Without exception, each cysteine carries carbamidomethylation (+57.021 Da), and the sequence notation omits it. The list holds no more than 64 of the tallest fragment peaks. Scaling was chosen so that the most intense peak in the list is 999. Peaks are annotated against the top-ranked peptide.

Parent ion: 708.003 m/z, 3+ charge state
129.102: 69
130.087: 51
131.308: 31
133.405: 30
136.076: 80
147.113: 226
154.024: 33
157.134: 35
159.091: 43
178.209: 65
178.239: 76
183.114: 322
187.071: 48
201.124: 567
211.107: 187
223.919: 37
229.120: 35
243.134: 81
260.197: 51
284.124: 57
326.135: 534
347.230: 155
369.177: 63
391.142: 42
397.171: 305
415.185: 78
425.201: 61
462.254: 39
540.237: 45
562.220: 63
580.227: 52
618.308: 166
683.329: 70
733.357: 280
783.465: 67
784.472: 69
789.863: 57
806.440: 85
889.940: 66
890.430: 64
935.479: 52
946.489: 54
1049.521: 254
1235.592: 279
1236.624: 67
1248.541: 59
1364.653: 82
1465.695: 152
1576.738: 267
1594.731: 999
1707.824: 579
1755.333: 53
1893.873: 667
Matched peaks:
* 147.11 = y1 +K
* 260.20 = y2 +I
* 347.23 = y3 +S
* 462.25 = y4 +D
* 806.44 = y7 +SRT
* 935.48 = y8 +E
* 1049.52 = y9 +N
* 1235.59 = y10 +W
* 618.31 = y10++
* 1364.65 = y11 +E
* 1465.70 = y12 +T
* 733.36 = y12++
* 1594.73 = y13 +E
* 1707.82 = y14 +I
* 889.94 = y15++ +A
* 1893.87 = y16 +D
* 229.12 = b2 +EV
* 415.19 = b4 +DA
* 129.10 = y1-H2O
* 130.09 = y1-NH3
* 1576.74 = y13-H2O
* 211.11 = b2-H2O
* 326.14 = b3-H2O
* 397.17 = b4-H2O
* 201.12 = a2
* 187.07 = internal DA
* 243.13 = internal IE
* 159.09 = imm W
Match: EVDAIETEWNESRTDSIK [very strong, 99%]
Modified residues: none
Molecular formula: C89H140N24O36
Backbone bonds with an ion: 14 of 17
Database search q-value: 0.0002
Protein: ATP synthase subunit b (LOC113502221, A0A7E5WGH6)
Species: Trichoplusia ni
Neutral mass: 2120.987 Da
Order not shown by the fragments: E1-V2, S12-T14

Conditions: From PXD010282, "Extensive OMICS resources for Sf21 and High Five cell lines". Organisms in this study: Spodoptera frugiperda and Trichoplusia ni. Conditions of this sample: strain: High Five; material: cells; extract: tryptic peptides, high pH reversed-phase prefractionated; method: MaxQuant Andromeda peak list, HCD FTMS. Digestion of the proteins employed trypsin. Note that fragments of known charge are reported as if singly charged.